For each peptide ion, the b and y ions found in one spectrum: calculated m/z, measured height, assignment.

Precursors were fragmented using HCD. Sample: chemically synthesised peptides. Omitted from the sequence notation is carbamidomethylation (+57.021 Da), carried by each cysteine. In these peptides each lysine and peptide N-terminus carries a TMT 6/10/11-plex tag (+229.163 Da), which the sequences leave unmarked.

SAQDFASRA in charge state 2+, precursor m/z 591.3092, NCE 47
246.156 5 y2
317.202 20 b1
333.188 9 y3
388.239 25 b2
404.225 4 y4
516.298 18 b3
546.785 2 b8^2+
551.294 38 y5
631.325 100 b4
666.321 4 y6
778.393 13 b5
794.379 5 y7
849.430 5 b6
865.416 3 y8

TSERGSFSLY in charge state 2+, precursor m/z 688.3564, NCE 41
182.081 67 y1
295.165 28 y2
331.218 44 b1
380.711 19 b5^2+
418.250 44 b2
424.227 23 b6^2+
497.761 26 b7^2+
541.277 74 b8^2+
547.292 100 b3
597.819 19 b9^2+
760.415 7 b5
829.420 60 y7
847.447 9 b6
958.463 14 y8
994.516 14 b7
1045.495 33 y9
1081.548 16 b8

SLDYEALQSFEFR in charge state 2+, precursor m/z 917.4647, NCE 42
175.119 62 y1
317.202 65 b1
322.187 83 y2
430.286 20 b2
451.230 6 y3
545.313 100 b3
598.298 7 y4
685.330 9 y5
708.377 22 b4
813.389 5 y6
837.419 47 b5
908.456 48 b6
926.473 5 y7
997.510 15 y8
1021.540 12 b7
1126.553 4 y9
1149.599 4 b8
1236.631 1 b9
1289.616 21 y10
1404.643 4 y11
1517.727 2 y12
1659.810 2 b12

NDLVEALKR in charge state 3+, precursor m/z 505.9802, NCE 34
175.119 29 y1
266.692 2 y2^2+
323.234 3 y3^2+
344.213 4 b1
358.753 100 y4^2+
423.274 3 y5^2+
459.240 42 b2
472.808 2 y6^2+
529.350 72 y7^2+
532.377 1 y2
572.324 26 b3
586.864 7 y8^2+
671.393 48 b4
716.498 2 y4
800.435 22 b5
845.541 2 y5
984.556 1 b7

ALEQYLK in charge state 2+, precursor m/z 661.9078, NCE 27
301.207 82 b1
376.276 99 y1
414.291 69 b2
489.360 50 y2
543.334 100 b3
652.423 62 y3
671.393 66 b4
780.482 72 y4
834.456 49 b5
909.524 48 y5
947.540 42 b6
1022.608 46 y6

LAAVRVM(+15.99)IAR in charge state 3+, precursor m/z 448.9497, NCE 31
175.119 64 y1
246.156 12 y2
253.641 2 y4^2+
303.176 8 y5^2+
343.254 11 b1
359.240 21 y3
370.753 45 b5^2+
381.226 2 y6^2+
414.291 26 b2
420.287 10 b6^2+
430.760 2 y7^2+
466.279 3 y8^2+
485.328 100 b3
493.805 24 b7^2+
501.797 13 y9^2+
506.276 19 y4
550.347 24 b8^2+
584.397 34 b4
585.865 33 b9^2+
605.344 20 y5
986.602 2 b7

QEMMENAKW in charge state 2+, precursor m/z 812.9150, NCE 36
358.229 63 b1
487.271 100 b2
562.355 49 y2
618.312 70 b3
633.392 34 y3
710.870 61 b8^2+
747.435 39 y4
749.352 60 b4
876.478 36 y5
878.395 74 b5
992.438 86 b6
1007.518 42 y6
1063.475 74 b7
1138.559 44 y7
1267.601 46 y8

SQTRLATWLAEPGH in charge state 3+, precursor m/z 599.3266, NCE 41
156.077 100 y1
213.098 29 y2
310.151 30 y3
317.202 3 b1
351.708 4 b4^2+
408.250 1 b5^2+
443.769 2 b6^2+
445.261 3 b2
494.293 12 b7^2+
546.308 1 b3
587.333 39 b8^2+
643.875 40 b9^2+
679.393 26 b10^2+
743.914 17 b11^2+
792.441 2 b12^2+
820.952 4 b13^2+
987.578 4 b7
1173.658 5 b8
1286.742 2 b9
1486.822 1 b11

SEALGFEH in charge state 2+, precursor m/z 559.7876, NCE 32
156.077 100 y1
285.119 13 y2
317.202 5 b1
432.188 4 y3
446.245 12 b2
489.209 6 y4
517.282 28 b3
630.366 29 b4
673.330 2 y6
687.387 69 b5
834.456 48 b6
963.498 56 b7

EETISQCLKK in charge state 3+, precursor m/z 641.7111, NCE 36
359.213 70 b1
367.270 15 y2^2+
376.276 100 y1
423.812 21 y3^2+
488.255 69 b2
503.828 35 y4^2+
567.857 27 y5^2+
589.303 75 b3
611.373 90 y6^2+
667.915 44 y7^2+
702.387 59 b4
718.439 63 y8^2+
733.534 33 y2
774.429 60 b9^2+
782.960 77 y9^2+
789.419 34 b5
846.618 20 y3
917.478 24 b6
1006.648 25 y4
1077.508 19 b7
1134.707 12 y5
1190.592 15 b8
1221.739 35 y6
1334.823 4 y7
1435.871 2 y8

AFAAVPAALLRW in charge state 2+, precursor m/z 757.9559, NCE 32
301.207 53 b1
361.198 7 y2
448.276 51 b2
519.313 32 b3
590.350 57 b4
655.911 72 b11^2+
658.404 3 y5
689.418 100 b5
729.441 5 y6
826.493 77 y7
857.508 7 b7
925.562 20 y8
928.545 23 b8
996.599 29 y9
1041.629 16 b9
1067.636 39 y10
1154.714 7 b10
1214.704 26 y11

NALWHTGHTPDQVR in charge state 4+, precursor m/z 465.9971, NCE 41
175.119 33 y1
274.187 8 y2
307.666 11 y5^2+
344.213 50 b1
402.246 46 y3
415.250 100 b2
426.240 7 b5^2+
476.764 4 b6^2+
517.273 39 y4
528.334 79 b3
614.326 51 y5
714.414 22 b4
851.473 3 b5
909.454 4 y8
1009.542 2 b7
1010.501 4 y9

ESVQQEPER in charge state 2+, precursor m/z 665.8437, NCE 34
175.119 67 y1
359.213 33 b1
401.214 100 y3
446.245 17 b2
545.313 33 b3
673.372 33 b4
801.430 33 b5
930.473 100 b6
972.474 33 y8
1156.568 33 b8